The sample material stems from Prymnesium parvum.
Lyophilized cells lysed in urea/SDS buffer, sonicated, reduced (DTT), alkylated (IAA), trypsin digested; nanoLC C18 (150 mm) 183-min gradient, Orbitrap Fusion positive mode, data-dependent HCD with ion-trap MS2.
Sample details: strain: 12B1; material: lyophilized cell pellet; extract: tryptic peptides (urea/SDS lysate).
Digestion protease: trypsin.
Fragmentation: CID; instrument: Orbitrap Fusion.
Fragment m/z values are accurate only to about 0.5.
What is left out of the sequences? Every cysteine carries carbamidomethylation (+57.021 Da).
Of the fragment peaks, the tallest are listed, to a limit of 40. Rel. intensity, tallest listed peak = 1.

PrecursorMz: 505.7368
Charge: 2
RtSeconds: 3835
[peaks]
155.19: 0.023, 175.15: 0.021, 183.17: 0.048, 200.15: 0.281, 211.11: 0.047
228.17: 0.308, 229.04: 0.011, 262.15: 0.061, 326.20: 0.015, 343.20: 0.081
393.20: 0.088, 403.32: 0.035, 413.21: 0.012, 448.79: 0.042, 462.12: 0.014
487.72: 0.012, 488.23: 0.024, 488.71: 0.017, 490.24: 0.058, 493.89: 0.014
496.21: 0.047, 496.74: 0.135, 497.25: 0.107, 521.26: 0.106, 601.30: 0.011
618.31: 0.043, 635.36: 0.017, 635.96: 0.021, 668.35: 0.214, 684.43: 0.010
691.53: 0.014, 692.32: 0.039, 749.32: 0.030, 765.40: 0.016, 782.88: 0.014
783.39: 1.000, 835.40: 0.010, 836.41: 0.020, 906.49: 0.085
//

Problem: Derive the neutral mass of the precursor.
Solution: Neutral mass = 2 × (m/z − 1.00728) = 1009.459 Da.

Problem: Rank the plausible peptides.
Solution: NLDFQMSR 99%

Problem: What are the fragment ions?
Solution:
175.15	y1+
200.15	a2+
211.11	b2-NH3+
228.17	b2+
262.15	y2+
326.20	b3-NH3+
343.20	b3+
393.20	y3+
448.79	y7++
490.24	b4+
496.74	precursor-H2O++
521.26	y4+
601.30	b5-NH3+
618.31	b5+
668.35	y5+
749.32	b6+
765.40	y6-H2O+
783.39	y6+
836.41	b7+

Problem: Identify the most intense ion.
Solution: The peak at m/z 783.39 is the ion y6+, which here means the last 6 residues (DFQMSR), charge 1+.

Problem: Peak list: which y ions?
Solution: y1, y2, y3, y4, y5, y6 and y7.

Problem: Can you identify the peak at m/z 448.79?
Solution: m/z 448.79 is y7++: the last 7 residues (LDFQMSR), charge 2+.

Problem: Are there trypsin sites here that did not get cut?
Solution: None were missed.